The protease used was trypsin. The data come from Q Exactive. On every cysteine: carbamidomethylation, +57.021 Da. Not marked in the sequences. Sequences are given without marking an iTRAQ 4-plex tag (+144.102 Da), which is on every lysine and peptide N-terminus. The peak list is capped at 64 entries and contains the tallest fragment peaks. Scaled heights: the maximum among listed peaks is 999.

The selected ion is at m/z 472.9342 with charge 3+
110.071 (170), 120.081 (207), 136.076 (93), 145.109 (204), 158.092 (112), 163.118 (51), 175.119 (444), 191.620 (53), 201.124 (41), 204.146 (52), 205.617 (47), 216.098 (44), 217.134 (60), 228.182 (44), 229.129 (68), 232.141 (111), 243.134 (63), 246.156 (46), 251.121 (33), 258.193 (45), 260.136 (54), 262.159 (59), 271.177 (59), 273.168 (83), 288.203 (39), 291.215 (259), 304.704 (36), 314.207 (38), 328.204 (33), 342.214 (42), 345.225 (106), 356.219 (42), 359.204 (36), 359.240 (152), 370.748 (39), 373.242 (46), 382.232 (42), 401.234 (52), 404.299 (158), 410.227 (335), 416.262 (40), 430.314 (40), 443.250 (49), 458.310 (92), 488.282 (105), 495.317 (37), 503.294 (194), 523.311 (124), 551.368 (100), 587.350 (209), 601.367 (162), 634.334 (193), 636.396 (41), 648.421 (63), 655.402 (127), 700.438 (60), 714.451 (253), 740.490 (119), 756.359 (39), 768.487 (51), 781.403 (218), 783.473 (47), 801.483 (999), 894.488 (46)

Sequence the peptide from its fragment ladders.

The precursor has m/z 472.9342 and charge 3+, which gives a neutral mass of 1415.781 Da.

The y-ion series, read from the C-terminus, with a start of 19.018 (water plus a proton):
y1 175.119: +156.101 = R
y2 288.203: +113.084 = L/I
y3 416.262: +128.059 = Q
y4 503.294: +87.032 = S
y5 634.334: +131.040 = M
y6 781.403: +147.069 = F
y7 894.488: +113.085 = L/I
Spacing between the final y ion and MH+: 522.30 = a gap that this step does not resolve

From the N-terminus, the b series, with one proton (1.007) as its origin:
b1 273.168: +272.161 = Q with the terminal +144.10
b2 410.227: +137.059 = H
b3 523.311: +113.084 = L/I
b4 636.396: +113.085 = L/I

Calculated mass 1415.783 Da; matched peptide QHLLFMSQIR. The ladders do not distinguish L from I.

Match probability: 99%
Assigned peaks:
110.071  Imm-H
120.081  Imm-F
145.109  cleaved tag
158.092  y1-NH3
175.119  y1
205.617  b2(2+)
262.159  b3(2+)
271.177  y2-NH3
273.168  b1
288.203  y2
382.232  a2
410.227  b2
416.262  y3
495.317  a3
503.294  y4
523.311  b3
634.334  y5
636.396  b4
781.403  y6
894.488  y7